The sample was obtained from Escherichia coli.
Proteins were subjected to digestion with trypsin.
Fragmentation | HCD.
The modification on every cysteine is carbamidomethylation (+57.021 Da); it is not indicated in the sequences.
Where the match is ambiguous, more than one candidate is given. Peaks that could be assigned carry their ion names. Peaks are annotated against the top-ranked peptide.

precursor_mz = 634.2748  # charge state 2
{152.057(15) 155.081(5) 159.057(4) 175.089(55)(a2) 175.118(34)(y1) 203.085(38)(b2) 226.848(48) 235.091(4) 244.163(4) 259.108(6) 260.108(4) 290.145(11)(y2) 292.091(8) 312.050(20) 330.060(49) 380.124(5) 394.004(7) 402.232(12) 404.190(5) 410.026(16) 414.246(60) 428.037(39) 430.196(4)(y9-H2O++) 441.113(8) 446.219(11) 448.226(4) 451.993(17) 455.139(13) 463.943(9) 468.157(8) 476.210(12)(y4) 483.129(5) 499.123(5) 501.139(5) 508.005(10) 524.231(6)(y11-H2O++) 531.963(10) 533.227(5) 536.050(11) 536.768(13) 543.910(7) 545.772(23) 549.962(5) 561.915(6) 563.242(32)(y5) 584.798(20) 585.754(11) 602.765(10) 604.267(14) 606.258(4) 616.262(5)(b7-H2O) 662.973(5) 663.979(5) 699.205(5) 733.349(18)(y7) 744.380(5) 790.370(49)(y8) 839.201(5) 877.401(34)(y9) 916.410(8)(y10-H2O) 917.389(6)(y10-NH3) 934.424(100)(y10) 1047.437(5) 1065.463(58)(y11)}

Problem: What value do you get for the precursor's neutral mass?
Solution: It is 1266.535 Da, since (m/z − 1.00728) × 2 gives that value.

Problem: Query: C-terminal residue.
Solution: Residue: arginine (R).

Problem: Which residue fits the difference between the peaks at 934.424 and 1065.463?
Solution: Taking the difference yields 131.039, in agreement with methionine (M), residue mass 131.040.

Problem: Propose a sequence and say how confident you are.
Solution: AMMGSGVASGEDR
Probability correct: 99%
Not ruled out: none

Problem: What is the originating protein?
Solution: Cell division protein FtsZ (ftsZ, P0A9A8), residues 223 to 235.

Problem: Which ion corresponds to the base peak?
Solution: Peak at m/z 934.424, assigned y10: the last 10 residues (GSGVASGEDR), charge 1+.